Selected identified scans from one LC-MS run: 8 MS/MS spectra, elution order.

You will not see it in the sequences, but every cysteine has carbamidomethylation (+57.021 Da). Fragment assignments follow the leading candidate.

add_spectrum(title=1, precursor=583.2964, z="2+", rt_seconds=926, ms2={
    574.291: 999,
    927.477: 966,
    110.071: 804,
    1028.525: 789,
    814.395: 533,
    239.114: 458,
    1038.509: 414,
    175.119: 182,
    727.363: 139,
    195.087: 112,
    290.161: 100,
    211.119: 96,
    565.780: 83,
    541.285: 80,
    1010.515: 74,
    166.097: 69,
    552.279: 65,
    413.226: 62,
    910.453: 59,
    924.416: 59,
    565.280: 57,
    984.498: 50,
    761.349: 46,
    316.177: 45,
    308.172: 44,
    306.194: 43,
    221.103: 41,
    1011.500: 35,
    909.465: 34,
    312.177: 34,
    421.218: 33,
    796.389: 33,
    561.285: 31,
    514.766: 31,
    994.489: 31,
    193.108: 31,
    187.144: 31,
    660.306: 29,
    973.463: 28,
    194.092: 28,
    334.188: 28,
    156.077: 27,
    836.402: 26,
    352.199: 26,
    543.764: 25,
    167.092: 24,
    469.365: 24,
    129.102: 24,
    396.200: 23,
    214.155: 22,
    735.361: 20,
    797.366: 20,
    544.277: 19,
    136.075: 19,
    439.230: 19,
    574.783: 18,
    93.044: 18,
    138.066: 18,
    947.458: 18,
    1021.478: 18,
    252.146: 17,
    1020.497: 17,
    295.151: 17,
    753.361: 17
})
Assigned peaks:
175.119  y1
312.177  y2
413.226  y3
541.285  y4
727.363  y5
814.395  y6
927.477  y7
1028.525  y8
514.766  y8++
239.114  b2
352.199  b3
439.230  b4
753.361  b6
295.151  y2-NH3
396.200  y3-NH3
796.389  y6-H2O
797.366  y6-NH3
909.465  y7-H2O
910.453  y7-NH3
1010.515  y8-H2O
1011.500  y8-NH3
221.103  b2-H2O
334.188  b3-H2O
421.218  b4-H2O
735.361  b6-H2O
836.402  b7-H2O
973.463  b8-H2O
211.119  a2
574.291  parent-H2O++
574.783  parent-NH3++
110.071  H immonium
Peptide candidates: {"HTLSWQTHR": "99%"}

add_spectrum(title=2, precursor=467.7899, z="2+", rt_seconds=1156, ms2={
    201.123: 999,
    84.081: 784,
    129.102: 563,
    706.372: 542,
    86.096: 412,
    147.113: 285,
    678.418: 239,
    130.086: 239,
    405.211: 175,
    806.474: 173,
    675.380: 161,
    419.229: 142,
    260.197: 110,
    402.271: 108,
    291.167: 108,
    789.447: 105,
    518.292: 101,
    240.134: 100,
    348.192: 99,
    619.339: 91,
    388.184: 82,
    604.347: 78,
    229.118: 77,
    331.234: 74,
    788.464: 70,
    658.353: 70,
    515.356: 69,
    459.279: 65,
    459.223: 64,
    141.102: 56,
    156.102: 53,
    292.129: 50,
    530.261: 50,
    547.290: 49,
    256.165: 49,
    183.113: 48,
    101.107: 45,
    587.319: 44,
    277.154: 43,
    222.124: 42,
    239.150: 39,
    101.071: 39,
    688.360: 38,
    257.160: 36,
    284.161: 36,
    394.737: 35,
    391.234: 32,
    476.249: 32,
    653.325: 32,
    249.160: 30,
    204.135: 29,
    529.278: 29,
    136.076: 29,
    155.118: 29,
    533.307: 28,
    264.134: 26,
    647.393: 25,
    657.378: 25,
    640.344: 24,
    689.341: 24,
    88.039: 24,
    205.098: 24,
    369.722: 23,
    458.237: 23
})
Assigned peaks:
147.113  y1
260.197  y2
331.234  y3
402.271  y4
515.356  y5
678.418  y6
806.474  y7
257.160  b2
533.307  b4
604.347  b5
675.380  b6
788.464  b7
394.737  b7++
129.102  y1-H2O
130.086  y1-NH3
789.447  y7-NH3
239.150  b2-H2O
240.134  b2-NH3
587.319  b5-NH3
657.378  b6-H2O
658.353  b6-NH3
101.107  a1
459.279  parent-NH3++
256.165  internal LAA
348.192  internal YLA
405.211  internal QYL
419.229  internal YLAA
476.249  internal QYLA
84.081  K-NH3 immonium
86.096  L/I immonium
101.071  Q immonium
136.076  Y immonium
Peptide candidates: {"KQYLAAIK": "99%"}

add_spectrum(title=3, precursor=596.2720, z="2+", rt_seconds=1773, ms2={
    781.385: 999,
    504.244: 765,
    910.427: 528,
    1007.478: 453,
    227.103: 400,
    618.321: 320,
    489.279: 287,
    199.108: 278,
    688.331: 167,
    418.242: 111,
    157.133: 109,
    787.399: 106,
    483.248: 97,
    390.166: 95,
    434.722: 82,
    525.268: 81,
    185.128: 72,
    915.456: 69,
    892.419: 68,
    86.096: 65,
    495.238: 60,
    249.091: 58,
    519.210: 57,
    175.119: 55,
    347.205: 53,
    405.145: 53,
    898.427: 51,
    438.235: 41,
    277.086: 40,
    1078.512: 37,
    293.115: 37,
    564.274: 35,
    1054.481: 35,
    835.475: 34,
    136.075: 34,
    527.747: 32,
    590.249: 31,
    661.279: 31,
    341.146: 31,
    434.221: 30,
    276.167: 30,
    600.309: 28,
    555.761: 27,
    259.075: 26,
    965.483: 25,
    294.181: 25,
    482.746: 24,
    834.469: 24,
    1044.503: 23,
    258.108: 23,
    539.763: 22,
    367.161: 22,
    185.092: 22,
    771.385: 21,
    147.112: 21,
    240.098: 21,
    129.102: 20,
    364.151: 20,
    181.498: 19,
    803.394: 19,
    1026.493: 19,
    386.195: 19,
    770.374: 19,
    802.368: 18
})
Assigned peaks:
147.112  y1
294.181  y2
438.235  y4
525.268  y5
688.331  y6
787.399  y7
915.456  y8
1044.503  y9
277.086  b2
405.145  b3
129.102  y1-H2O
770.374  y7-NH3
898.427  y8-NH3
1026.493  y9-H2O
259.075  b2-H2O
341.146  b3-CH4SO
249.091  a2
564.274  parent-CH4SO++
136.075  Y immonium
Peptide candidates: {"M(+15.99)EQVYSGSFK": "90%"}

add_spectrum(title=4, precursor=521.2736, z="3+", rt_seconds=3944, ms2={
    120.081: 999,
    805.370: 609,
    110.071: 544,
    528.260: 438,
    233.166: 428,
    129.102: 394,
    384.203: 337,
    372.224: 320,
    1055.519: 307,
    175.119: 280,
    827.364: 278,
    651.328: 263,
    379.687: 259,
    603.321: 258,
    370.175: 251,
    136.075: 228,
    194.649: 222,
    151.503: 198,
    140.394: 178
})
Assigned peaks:
372.224  y3
805.370  y8
1055.519  y10
528.260  y10++
651.328  y12++
129.102  y1-H2O
233.166  a2
370.175  internal GSPQ
384.203  internal VFH
110.071  H immonium
120.081  F immonium
Peptide candidates: {"LFVFHLSDSGSPQK": "90%"}

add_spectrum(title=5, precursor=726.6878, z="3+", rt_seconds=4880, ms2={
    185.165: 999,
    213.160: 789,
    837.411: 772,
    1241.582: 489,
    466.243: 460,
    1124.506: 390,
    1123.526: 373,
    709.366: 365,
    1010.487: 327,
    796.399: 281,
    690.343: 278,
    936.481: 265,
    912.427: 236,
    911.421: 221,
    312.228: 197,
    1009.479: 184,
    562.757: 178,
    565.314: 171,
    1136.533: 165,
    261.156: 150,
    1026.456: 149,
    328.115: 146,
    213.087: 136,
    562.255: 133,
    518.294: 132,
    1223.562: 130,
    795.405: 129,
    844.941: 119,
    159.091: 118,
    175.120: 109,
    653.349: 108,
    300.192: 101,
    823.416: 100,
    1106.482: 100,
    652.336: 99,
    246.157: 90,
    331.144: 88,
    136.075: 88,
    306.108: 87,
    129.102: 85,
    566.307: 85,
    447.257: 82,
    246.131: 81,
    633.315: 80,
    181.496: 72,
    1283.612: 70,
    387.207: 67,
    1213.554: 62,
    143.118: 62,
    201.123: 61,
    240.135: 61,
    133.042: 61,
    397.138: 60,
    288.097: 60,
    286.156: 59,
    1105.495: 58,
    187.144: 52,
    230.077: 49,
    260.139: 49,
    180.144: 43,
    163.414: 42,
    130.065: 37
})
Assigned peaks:
175.120  y1
246.157  y2
466.243  y4
565.314  y5
652.336  y6
709.366  y7
796.399  y8
911.421  y9
1026.456  y10
562.255  y11++
213.160  b2
312.228  b3
1105.495  y11-H2O
1106.482  y11-NH3
185.165  a2
213.087  internal PD
230.077  internal ND
286.156  internal VW
328.115  internal PDD
387.207  internal VWT
136.075  Y immonium
159.091  W immonium
562.757  y11++ M+1
912.427  y9 M+1
Peptide candidates: {"VIVWTLNDNPDDSGSVGYAR": "99%"}

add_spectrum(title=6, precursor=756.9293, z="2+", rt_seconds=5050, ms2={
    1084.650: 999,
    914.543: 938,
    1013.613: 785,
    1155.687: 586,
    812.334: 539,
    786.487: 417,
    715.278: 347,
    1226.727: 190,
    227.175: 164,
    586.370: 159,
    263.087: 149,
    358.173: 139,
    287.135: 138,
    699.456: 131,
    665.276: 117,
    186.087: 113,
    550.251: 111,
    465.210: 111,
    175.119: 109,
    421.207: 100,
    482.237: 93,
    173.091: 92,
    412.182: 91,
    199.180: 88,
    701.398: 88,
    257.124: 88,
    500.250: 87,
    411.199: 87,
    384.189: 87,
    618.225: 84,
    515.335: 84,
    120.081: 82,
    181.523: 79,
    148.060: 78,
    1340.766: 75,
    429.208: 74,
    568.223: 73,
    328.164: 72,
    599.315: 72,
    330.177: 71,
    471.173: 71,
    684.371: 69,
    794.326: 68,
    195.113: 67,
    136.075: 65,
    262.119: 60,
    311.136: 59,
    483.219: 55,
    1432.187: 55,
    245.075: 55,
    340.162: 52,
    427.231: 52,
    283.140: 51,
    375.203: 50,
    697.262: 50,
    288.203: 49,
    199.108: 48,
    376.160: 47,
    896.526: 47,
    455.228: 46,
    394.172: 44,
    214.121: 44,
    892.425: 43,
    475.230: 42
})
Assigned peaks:
175.119  y1
288.203  y2
515.335  y4
586.370  y5
699.456  y6
786.487  y7
914.543  y8
1013.613  y9
1084.650  y10
1155.687  y11
1226.727  y12
1340.766  y13
173.091  b2
287.135  b3
358.173  b4
429.208  b5
500.250  b6
599.315  b7
896.526  y8-H2O
340.162  b4-H2O
411.199  b5-H2O
412.182  b5-NH3
482.237  b6-H2O
483.219  b6-NH3
330.177  a4
186.087  internal AN
199.180  internal IL-CO
214.121  internal AAA
227.175  internal IL
257.124  internal ANA
328.164  internal ANAA
Peptide candidates: {"TANAAAVQSIANILR": "99%"}

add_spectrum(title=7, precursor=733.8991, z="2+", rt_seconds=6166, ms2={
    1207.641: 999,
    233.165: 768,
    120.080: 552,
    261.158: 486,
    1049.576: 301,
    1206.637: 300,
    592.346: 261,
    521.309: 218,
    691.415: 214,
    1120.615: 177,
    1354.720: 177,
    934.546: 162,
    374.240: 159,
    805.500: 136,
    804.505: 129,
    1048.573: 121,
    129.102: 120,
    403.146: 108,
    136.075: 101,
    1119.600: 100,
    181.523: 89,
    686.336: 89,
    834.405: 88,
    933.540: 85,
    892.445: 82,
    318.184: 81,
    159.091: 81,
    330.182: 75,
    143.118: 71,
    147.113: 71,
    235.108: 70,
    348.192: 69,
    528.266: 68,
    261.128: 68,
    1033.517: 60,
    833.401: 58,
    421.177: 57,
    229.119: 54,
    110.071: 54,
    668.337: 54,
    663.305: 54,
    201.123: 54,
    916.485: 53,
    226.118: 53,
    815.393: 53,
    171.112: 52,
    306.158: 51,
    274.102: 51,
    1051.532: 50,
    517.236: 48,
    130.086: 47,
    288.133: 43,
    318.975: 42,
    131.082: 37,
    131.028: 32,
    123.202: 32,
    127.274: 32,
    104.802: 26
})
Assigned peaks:
147.113  y1
374.240  y3
521.309  y4
592.346  y5
691.415  y6
804.505  y7
933.540  y8
1048.573  y9
1119.600  y10
261.158  b2
348.192  b3
663.305  b6
1206.637  b11
129.102  y1-H2O
130.086  y1-NH3
330.182  b3-H2O
233.165  a2
143.118  internal VA-CO
171.112  internal VA
235.108  internal FS
274.102  internal SAD
318.184  internal VAF
403.146  internal SADE
120.080  F immonium
Peptide candidates: {"IFSADEIVAFINK": "99%"}

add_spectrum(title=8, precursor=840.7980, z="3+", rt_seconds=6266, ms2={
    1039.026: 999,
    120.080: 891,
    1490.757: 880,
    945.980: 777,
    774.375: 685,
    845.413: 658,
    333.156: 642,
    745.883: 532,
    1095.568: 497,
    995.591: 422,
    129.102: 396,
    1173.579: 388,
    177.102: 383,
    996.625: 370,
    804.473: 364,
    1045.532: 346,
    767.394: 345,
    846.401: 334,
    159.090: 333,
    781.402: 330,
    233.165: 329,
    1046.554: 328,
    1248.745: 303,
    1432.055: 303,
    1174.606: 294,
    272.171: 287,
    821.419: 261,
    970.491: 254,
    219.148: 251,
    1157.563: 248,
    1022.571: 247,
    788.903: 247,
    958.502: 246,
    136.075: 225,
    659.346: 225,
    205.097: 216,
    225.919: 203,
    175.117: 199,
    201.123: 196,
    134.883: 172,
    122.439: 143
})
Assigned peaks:
175.117  y1
272.171  y2
659.346  y6
774.375  y7
845.413  y8
958.502  y9
1045.532  y10
1173.579  y11
1022.571  b9
1248.745  b11
1095.568  y20-H2O++
136.075  Y immonium
Peptide candidates: {"AKLAYYVNVLLVQSLADTTANPR": "90%"}

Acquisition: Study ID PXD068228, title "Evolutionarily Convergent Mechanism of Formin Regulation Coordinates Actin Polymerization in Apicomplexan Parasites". The sample analysed here came from Toxoplasma gondii ME49. Sample conditions: strain: ME49; extract: in-gel tryptic digest. The digesting enzyme was trypsin. MS/MS acquired on Orbitrap Eclipse.